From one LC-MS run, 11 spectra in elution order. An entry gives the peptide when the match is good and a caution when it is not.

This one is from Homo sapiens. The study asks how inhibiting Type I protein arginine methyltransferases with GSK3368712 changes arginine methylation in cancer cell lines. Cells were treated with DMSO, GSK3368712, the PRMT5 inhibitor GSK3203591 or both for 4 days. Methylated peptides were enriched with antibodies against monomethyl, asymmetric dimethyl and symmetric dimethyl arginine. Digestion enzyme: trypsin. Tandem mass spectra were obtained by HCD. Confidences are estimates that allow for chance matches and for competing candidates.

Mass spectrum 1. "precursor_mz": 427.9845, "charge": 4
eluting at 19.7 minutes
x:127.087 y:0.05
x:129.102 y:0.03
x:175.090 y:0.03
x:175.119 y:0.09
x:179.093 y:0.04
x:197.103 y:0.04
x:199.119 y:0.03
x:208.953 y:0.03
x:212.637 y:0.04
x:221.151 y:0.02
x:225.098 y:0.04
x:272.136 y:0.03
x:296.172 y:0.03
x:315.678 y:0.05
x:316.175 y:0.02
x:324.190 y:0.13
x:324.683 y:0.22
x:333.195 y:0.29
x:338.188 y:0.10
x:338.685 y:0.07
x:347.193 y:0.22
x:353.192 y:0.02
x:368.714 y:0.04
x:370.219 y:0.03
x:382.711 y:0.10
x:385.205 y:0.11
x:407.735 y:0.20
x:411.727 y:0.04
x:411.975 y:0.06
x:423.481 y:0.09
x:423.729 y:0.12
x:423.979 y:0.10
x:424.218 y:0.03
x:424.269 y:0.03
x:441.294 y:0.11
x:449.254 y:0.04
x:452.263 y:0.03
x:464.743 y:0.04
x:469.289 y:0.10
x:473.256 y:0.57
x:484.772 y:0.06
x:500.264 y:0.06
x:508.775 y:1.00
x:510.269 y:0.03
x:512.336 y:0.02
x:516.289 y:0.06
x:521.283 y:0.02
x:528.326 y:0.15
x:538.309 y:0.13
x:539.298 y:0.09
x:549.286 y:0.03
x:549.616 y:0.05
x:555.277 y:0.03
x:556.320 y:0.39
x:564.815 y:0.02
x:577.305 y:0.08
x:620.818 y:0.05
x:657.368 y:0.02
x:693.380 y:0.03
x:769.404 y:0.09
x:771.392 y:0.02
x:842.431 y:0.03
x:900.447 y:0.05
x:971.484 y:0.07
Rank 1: QR(me2)GVSHAMGGR(me2)GGINR (confidence 0.85)
Matched peaks: 175.119 (y(1)); 516.289 (y(5)); 407.735 (y(8)²⁺); 473.256 (y(9)²⁺); 508.775 (y(10)²⁺); 577.305 (y(11)²⁺); 385.205 (y(11)³⁺); 620.818 (y(12)²⁺); 370.219 (b(3)); 469.289 (b(4)); 556.320 (b(5)); 693.380 (b(6)); 347.193 (b(6)²⁺); 382.711 (b(7)²⁺); 272.136 (y(2)-NH3); 464.743 (y(9)-NH3²⁺); 500.264 (y(10)-NH3²⁺); 296.172 (b(2)-NH3); 353.192 (b(3)-NH3); 452.263 (b(4)-NH3); 538.309 (b(5)-H2O); 539.298 (b(5)-NH3); 338.188 (b(6)-H2O²⁺); 441.294 (a(4)); 528.326 (a(5)); 423.481 (precursor-H2O⁴⁺); 423.729 (precursor-NH3⁴⁺); 197.103 (int(SH-CO)); 225.098 (int(SH)); 423.979 (precursor-NH3⁴⁺+i)

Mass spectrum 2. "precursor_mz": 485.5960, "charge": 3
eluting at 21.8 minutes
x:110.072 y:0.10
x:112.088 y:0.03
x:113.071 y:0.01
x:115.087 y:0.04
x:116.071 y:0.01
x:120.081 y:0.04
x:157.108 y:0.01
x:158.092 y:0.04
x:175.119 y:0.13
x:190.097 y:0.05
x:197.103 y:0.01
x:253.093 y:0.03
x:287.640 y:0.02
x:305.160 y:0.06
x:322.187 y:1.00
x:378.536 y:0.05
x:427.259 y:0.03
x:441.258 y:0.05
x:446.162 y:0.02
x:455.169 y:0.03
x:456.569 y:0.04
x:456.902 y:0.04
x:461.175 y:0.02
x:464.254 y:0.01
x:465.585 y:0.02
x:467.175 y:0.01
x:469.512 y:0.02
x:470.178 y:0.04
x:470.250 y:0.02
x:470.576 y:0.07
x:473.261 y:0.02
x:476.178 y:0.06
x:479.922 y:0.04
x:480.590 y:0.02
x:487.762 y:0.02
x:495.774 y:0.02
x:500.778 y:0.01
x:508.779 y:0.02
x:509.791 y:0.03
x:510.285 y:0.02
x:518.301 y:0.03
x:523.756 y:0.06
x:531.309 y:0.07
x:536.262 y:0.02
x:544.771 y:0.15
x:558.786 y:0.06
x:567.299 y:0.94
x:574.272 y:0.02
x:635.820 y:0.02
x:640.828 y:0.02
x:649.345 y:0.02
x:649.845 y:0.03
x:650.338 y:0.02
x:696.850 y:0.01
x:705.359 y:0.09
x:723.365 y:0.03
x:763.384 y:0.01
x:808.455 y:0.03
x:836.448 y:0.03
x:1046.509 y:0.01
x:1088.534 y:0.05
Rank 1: not identified

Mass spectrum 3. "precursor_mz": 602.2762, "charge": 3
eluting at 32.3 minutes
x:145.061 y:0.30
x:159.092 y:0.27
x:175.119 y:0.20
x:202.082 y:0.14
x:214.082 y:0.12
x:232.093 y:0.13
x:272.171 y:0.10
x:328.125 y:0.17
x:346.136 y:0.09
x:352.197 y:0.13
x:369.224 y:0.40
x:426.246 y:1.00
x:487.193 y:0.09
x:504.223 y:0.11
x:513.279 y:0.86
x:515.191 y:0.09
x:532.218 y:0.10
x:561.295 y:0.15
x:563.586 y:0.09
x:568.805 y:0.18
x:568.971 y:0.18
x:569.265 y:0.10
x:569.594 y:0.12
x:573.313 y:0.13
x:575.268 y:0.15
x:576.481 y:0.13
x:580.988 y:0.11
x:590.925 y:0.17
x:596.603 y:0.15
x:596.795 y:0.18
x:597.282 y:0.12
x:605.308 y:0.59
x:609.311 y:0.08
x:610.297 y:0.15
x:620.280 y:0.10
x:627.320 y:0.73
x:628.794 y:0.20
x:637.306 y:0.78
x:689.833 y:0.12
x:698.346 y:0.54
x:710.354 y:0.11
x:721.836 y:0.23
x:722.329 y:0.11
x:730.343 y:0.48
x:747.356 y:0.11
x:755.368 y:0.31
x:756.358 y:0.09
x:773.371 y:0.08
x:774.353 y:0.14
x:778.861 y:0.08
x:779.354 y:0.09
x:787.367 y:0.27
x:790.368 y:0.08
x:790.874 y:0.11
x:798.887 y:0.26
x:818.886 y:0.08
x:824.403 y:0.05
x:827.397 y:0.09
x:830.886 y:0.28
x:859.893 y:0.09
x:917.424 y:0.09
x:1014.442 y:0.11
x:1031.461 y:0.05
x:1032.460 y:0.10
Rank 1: SGSNWGR(me2)GSNM(ox)NSGPPR (confidence 0.85)
Matched peaks: 175.119 (y(1)); 272.171 (y(2)); 369.224 (y(3)); 426.246 (y(4)); 513.279 (y(5)); 627.320 (y(6)); 774.353 (y(7)); 1032.460 (y(10)); 637.306 (y(12)²⁺); 730.343 (y(13)²⁺); 787.367 (y(14)²⁺); 830.886 (y(15)²⁺); 145.061 (b(2)); 232.093 (b(3)); 346.136 (b(4)); 532.218 (b(5)); 773.371 (b(7)); 917.424 (b(9)); 1031.461 (b(10)); 352.197 (y(3)-NH3); 609.311 (y(6)-H2O); 610.297 (y(6)-NH3); 710.354 (y(7)-CH4SO); 824.403 (y(8)-CH4SO); 605.308 (y(12)-CH4SO²⁺); 628.794 (y(12)-NH3²⁺); 698.346 (y(13)-CH4SO²⁺); 721.836 (y(13)-NH3²⁺); 778.861 (y(14)-NH3²⁺); 798.887 (y(15)-CH4SO²⁺); 214.082 (b(3)-H2O); 328.125 (b(4)-H2O); 515.191 (b(5)-NH3); 755.368 (b(7)-H2O); 1014.442 (b(10)-NH3); 504.223 (a(5)); 596.603 (precursor-NH3³⁺); 202.082 (int(SN)); 159.092 (immonium W)

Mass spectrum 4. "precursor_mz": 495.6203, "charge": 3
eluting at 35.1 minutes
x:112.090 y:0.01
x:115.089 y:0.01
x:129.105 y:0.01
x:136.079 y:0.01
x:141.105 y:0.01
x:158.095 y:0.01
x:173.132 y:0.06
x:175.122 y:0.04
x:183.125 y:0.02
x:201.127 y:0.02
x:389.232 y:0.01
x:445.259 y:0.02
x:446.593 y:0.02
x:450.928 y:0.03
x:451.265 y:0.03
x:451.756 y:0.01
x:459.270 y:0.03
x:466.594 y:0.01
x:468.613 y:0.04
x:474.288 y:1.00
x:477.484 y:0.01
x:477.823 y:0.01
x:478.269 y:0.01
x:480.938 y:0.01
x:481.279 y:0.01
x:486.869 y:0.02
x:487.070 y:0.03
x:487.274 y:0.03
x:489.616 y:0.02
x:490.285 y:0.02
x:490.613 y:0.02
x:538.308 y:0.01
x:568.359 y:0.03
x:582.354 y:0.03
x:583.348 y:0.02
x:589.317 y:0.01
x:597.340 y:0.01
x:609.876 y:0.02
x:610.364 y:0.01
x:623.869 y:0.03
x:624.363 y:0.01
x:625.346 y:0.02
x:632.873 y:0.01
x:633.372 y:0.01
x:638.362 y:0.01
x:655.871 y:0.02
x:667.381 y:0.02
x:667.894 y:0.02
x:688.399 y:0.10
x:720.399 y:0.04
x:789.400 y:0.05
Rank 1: R(me2)APAGGSLGR(me2)ALM(ox)R (confidence 0.35)
Matched peaks: 175.122 (y(1)); 481.279 (b(5)); 538.308 (b(6)); 625.346 (b(7)); 490.285 (b(10)²⁺); 582.354 (b(12)²⁺); 655.871 (b(13)²⁺); 158.095 (y(1)-NH3); 474.288 (precursor-CH4SO³⁺); 489.616 (precursor-H2O³⁺)

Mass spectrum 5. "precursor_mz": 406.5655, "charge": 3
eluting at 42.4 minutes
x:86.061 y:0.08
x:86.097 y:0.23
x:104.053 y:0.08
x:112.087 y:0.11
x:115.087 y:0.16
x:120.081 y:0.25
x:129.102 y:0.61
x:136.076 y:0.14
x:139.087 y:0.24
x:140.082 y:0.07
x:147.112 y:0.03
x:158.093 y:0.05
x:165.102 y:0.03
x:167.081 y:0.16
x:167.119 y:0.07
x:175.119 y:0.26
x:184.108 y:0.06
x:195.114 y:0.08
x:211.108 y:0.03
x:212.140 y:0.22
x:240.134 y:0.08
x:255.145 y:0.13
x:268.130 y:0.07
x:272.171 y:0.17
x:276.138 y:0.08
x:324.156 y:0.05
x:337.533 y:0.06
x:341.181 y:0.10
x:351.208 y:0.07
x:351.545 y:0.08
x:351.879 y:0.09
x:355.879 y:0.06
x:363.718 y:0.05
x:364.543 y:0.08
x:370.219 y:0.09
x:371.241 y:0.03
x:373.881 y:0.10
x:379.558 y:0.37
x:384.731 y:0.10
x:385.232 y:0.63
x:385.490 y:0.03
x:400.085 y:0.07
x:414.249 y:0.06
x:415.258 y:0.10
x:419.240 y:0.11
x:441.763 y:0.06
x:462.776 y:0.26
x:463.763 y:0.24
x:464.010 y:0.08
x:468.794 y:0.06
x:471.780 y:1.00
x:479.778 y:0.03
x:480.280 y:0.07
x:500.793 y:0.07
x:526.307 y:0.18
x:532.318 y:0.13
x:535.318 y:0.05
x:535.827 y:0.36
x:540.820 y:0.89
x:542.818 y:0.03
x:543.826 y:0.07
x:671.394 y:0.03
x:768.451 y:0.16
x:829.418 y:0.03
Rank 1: M(ox)KEPR(me2)IFPR (confidence 0.65)
Matched peaks: 175.119 (y(1)); 272.171 (y(2)); 419.240 (y(3)); 471.780 (y(7)²⁺); 535.827 (y(8)²⁺); 276.138 (b(2)); 158.093 (y(1)-NH3); 255.145 (y(2)-NH3); 462.776 (y(7)-H2O²⁺); 212.140 (b(2)-CH4SO); 341.181 (b(3)-CH4SO); 385.232 (precursor-CH4SO³⁺); 86.097 (immonium L/I); 104.053 (immonium M); 112.087 (immonium R-NH3); 120.081 (immonium F)

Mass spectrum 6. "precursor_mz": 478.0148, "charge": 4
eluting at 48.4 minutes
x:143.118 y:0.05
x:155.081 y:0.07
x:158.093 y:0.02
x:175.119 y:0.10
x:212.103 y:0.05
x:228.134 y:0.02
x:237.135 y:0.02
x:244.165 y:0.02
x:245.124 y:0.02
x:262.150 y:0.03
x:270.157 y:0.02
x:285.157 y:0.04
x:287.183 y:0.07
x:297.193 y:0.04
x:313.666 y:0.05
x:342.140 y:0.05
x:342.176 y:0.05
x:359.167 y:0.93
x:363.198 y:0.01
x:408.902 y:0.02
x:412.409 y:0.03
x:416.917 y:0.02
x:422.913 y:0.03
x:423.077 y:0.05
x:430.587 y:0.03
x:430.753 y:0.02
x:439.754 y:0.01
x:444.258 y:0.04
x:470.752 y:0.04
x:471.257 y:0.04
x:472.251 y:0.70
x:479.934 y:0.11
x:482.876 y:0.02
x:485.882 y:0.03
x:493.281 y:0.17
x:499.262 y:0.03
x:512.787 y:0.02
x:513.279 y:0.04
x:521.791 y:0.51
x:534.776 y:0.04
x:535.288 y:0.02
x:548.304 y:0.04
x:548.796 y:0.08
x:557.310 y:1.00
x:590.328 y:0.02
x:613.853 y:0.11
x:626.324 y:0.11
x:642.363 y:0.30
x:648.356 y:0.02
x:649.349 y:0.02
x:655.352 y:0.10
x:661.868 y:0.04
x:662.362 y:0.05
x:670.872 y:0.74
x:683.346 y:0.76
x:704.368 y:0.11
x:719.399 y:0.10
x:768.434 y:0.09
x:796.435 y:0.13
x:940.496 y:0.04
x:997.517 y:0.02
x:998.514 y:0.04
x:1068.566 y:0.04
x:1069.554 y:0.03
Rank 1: RSDLPGGLAGPR(me2)GGLNTSR (confidence 0.85)
Matched peaks: 175.119 (y(1)); 262.150 (y(2)); 363.198 (y(3)); 590.328 (y(5)); 704.368 (y(7)); 493.281 (y(9)²⁺); 521.791 (y(10)²⁺); 557.310 (y(11)²⁺); 613.853 (y(12)²⁺); 642.363 (y(13)²⁺); 670.872 (y(14)²⁺); 719.399 (y(15)²⁺); 479.934 (y(15)³⁺); 359.167 (b(3)); 472.251 (b(4)); 285.157 (b(5)²⁺); 626.324 (b(6)); 313.666 (b(6)²⁺); 683.346 (b(7)); 342.176 (b(7)²⁺); 796.435 (b(8)); 158.093 (y(1)-NH3); 245.124 (y(2)-NH3); 512.787 (y(10)-H2O²⁺); 513.279 (y(10)-NH3²⁺); 548.304 (y(11)-H2O²⁺); 548.796 (y(11)-NH3²⁺); 661.868 (y(14)-H2O²⁺); 662.362 (y(14)-NH3²⁺); 342.140 (b(3)-NH3); 444.258 (a(4)); 655.352 (a(7)); 768.434 (a(8)); 155.081 (int(PG)); 212.103 (int(PGG)); 228.134 (int(LN))

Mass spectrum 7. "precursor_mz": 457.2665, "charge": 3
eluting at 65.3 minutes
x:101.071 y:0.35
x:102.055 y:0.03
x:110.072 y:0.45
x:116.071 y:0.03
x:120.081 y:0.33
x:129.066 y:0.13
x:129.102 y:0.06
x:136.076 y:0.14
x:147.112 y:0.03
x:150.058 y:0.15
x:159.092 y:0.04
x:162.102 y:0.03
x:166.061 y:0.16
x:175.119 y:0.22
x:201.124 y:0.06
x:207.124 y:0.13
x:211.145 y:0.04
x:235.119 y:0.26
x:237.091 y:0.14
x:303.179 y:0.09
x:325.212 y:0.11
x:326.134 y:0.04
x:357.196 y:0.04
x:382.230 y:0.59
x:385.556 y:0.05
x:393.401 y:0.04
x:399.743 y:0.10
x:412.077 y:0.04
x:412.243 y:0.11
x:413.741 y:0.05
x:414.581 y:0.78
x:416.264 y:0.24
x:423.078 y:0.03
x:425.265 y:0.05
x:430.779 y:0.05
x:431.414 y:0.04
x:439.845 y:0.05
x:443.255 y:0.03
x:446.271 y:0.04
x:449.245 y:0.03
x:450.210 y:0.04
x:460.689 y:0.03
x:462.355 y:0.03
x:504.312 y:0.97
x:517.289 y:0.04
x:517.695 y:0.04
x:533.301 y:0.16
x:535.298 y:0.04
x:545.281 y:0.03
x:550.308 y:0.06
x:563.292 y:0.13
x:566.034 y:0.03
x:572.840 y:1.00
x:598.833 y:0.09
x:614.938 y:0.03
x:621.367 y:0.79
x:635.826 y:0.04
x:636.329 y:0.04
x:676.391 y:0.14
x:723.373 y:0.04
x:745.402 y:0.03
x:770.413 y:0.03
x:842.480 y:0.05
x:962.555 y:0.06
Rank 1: GAPHFR(me2)FIIAGR (confidence 0.85)
Matched peaks: 175.119 (y(1)); 303.179 (y(3)); 416.264 (y(4)); 430.779 (y(7)²⁺); 504.312 (y(8)²⁺); 572.840 (y(9)²⁺); 382.230 (y(9)³⁺); 621.367 (y(10)²⁺); 414.581 (y(10)³⁺); 129.066 (b(2)); 101.071 (a(2)); 207.124 (int(PH-CO)); 235.119 (int(PH)); 110.072 (immonium H); 120.081 (immonium F)

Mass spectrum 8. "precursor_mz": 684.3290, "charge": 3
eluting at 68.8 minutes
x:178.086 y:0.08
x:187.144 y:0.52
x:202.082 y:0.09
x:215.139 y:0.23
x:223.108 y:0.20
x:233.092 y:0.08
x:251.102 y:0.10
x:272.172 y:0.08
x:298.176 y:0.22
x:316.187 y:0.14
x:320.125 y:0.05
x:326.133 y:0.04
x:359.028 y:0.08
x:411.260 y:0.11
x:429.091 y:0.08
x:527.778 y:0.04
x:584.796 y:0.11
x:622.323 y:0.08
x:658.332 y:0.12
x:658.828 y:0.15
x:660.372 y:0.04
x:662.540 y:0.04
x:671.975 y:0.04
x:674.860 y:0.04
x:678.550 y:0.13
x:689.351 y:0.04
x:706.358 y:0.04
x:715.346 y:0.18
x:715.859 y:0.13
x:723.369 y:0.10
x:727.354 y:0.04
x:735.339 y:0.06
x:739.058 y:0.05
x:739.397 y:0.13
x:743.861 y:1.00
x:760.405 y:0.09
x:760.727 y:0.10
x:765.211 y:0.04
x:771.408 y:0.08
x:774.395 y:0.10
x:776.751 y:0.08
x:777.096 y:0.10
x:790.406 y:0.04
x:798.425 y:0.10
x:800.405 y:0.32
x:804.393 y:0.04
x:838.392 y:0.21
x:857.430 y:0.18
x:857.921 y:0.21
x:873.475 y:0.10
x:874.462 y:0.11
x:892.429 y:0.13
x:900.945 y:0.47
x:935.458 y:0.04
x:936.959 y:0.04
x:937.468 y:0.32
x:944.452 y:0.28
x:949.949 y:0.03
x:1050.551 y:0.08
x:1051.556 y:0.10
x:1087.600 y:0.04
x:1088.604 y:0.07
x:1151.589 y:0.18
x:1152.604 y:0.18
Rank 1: YSSNLGNFNYEQR(me2)GAFR (confidence 0.75); or YSSNLGNFNYEQRGAFR(me2) (confidence 0.05)
Matched peaks (first sequence): 527.778 (y(8)²⁺); 584.796 (y(9)²⁺); 658.332 (y(10)²⁺); 715.346 (y(11)²⁺); 743.861 (y(12)²⁺); 800.405 (y(13)²⁺); 857.430 (y(14)²⁺); 900.945 (y(15)²⁺); 944.452 (y(16)²⁺); 251.102 (b(2)); 873.475 (y(7)-H2O); 874.462 (y(7)-NH3); 706.358 (y(11)-H2O²⁺); 735.339 (y(12)-NH3²⁺); 892.429 (y(15)-NH3²⁺); 935.458 (y(16)-H2O²⁺); 233.092 (b(2)-H2O); 320.125 (b(3)-H2O); 223.108 (a(2)); 202.082 (int(SN)); 658.828 (y(10)²⁺+i)

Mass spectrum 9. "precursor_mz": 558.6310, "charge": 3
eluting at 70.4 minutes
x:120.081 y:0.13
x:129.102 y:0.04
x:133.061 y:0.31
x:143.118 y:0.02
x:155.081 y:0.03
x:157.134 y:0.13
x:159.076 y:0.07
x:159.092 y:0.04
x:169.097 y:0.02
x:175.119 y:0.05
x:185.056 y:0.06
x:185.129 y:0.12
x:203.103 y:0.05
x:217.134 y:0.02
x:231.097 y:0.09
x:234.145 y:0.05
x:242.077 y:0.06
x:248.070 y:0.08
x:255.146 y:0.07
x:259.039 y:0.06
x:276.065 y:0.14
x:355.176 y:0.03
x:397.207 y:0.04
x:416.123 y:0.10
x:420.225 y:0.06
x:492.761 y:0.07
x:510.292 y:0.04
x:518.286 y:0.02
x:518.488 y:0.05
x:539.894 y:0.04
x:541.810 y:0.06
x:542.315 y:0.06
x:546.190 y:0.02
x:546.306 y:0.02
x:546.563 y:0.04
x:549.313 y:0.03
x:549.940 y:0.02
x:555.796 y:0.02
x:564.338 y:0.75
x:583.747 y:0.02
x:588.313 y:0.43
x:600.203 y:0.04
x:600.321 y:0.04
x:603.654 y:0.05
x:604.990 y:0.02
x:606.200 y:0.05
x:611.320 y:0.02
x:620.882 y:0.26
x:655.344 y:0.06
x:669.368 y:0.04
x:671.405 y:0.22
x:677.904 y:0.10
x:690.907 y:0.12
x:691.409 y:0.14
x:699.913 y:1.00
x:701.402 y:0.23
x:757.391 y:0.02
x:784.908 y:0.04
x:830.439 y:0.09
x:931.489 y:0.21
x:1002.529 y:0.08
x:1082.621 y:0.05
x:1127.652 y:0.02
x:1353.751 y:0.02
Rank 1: DC(cam)GTLPNR(me2)FVITPR (confidence 0.35)
Matched peaks: 175.119 (y(1)); 564.338 (y(9)²⁺); 620.882 (y(10)²⁺); 671.405 (y(11)²⁺); 699.913 (y(12)²⁺); 276.065 (b(2)); 255.146 (y(2)-NH3); 690.907 (y(12)-H2O²⁺); 416.123 (b(4)-H2O); 248.070 (a(2)); 159.076 (int(GT)); 120.081 (immonium F); 691.409 (y(12)-H2O²⁺+i)

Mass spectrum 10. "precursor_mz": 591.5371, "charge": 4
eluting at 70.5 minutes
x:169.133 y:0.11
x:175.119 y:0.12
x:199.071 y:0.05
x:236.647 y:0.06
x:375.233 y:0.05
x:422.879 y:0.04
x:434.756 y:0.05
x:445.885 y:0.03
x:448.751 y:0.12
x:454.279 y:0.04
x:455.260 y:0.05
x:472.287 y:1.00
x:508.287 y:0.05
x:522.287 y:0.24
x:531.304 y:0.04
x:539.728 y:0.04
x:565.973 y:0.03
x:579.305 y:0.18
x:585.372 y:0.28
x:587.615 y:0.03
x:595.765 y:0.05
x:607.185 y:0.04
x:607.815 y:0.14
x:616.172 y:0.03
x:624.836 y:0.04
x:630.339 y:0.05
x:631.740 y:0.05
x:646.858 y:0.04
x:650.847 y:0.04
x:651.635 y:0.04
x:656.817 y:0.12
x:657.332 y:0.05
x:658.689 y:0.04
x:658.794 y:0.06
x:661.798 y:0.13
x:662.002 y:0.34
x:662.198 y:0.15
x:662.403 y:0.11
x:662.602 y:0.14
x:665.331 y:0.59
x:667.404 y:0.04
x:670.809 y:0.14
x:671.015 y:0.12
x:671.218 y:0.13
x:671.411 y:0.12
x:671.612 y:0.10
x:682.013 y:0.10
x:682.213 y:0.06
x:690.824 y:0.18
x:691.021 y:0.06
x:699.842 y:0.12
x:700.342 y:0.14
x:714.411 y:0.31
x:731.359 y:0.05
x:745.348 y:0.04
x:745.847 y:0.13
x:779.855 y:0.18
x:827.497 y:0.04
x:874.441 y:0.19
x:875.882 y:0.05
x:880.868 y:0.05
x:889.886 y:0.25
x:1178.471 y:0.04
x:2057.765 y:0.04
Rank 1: (me2)-KSTR(me2)GYFFNGDC(cam)C(cam)ELPTVR (confidence 0.45); or K(me2)STR(me2)GYFFNGDC(cam)C(cam)ELPTVR (confidence 0.40)
Matched peaks (first sequence): 175.119 (y(1)); 375.233 (y(3)); 472.287 (y(4)); 236.647 (y(4)²⁺); 585.372 (y(5)); 714.411 (y(6)); 874.441 (y(7)); 448.751 (b(7)²⁺); 522.287 (b(8)²⁺); 579.305 (b(9)²⁺); 607.815 (b(10)²⁺); 665.331 (b(11)²⁺); 745.348 (b(12)²⁺); 889.886 (b(14)²⁺); 454.279 (y(4)-H2O); 455.260 (y(4)-NH3); 656.817 (b(11)-NH3²⁺); 880.868 (b(14)-H2O²⁺)

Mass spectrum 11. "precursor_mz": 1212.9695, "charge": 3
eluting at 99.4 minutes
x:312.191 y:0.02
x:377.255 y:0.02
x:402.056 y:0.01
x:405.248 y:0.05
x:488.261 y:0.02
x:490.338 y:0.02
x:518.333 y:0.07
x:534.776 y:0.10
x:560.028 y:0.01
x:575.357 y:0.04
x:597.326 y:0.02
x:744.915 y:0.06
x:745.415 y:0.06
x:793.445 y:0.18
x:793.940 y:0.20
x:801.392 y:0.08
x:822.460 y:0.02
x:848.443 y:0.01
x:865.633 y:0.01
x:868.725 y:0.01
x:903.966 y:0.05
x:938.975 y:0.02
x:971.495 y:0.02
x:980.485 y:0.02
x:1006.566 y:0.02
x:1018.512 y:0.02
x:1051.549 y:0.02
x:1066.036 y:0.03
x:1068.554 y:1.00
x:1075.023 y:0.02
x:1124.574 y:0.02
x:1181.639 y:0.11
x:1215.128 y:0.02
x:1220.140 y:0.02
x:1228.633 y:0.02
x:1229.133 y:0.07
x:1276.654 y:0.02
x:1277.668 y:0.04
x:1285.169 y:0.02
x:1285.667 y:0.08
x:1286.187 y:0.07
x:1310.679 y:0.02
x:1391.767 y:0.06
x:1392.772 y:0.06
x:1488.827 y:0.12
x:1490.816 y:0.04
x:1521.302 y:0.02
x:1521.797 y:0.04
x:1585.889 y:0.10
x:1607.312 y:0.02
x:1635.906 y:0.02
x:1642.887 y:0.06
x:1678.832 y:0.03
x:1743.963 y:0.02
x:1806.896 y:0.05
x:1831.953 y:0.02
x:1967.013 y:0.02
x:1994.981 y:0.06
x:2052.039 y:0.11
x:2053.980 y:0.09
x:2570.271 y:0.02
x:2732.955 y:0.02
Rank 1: TPLLGDGPR(me2)APFNQEGQSTGPPPLIPGLGQQGAQGR (confidence 0.35)
Matched peaks: 488.261 (y(5)); 801.392 (y(8)); 971.495 (y(10)); 1068.554 (y(11)); 534.776 (y(11)²⁺); 1181.639 (y(12)); 1391.767 (y(14)); 1488.827 (y(15)); 744.915 (y(15)²⁺); 1585.889 (y(16)); 793.445 (y(16)²⁺); 1642.887 (y(17)); 1743.963 (y(18)); 312.191 (b(3)); 597.326 (b(6)); 1006.566 (b(10)); 1678.832 (b(16)); 1806.896 (b(17)); 903.966 (b(17)²⁺); 1994.981 (b(19)); 2052.039 (b(20)); 1075.023 (b(21)²⁺); 1228.633 (b(24)²⁺); 1285.169 (b(25)²⁺); 1051.549 (y(11)-NH3); 938.975 (b(18)-NH3²⁺); 1066.036 (b(21)-H2O²⁺); 1220.140 (b(24)-NH3²⁺); 1276.654 (b(25)-NH3²⁺); 405.248 (int(PPPL)); 518.333 (int(PPPLI)); 575.357 (int(PPLIPG)); 745.415 (y(15)²⁺+i); 793.940 (y(16)²⁺+i); 1392.772 (y(14)+i)